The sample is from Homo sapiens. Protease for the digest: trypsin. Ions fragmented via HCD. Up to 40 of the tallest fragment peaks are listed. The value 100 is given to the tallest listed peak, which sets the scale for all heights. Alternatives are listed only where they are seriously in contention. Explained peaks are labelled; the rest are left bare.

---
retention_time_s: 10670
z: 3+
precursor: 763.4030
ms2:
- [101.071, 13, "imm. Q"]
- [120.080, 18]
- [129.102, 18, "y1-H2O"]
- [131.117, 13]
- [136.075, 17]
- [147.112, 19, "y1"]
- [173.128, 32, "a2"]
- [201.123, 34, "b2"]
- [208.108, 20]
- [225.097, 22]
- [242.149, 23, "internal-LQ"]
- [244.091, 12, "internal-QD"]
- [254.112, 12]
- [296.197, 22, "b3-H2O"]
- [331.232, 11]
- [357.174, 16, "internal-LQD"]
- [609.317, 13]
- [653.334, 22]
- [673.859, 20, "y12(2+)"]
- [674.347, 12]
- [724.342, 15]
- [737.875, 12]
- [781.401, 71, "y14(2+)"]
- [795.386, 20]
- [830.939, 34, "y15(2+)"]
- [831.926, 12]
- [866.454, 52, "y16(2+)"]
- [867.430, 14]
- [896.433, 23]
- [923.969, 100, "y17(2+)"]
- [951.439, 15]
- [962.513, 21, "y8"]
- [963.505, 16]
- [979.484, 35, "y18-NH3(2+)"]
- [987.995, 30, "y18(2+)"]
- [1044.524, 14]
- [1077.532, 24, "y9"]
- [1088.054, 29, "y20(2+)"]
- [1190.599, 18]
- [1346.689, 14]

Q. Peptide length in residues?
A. 21 residues long.

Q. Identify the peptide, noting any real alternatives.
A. LSLQDAVSQGVIDQDMATRLK, high

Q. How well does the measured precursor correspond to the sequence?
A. Against the calculated m/z of 763.4020, the error is +1.3 ppm.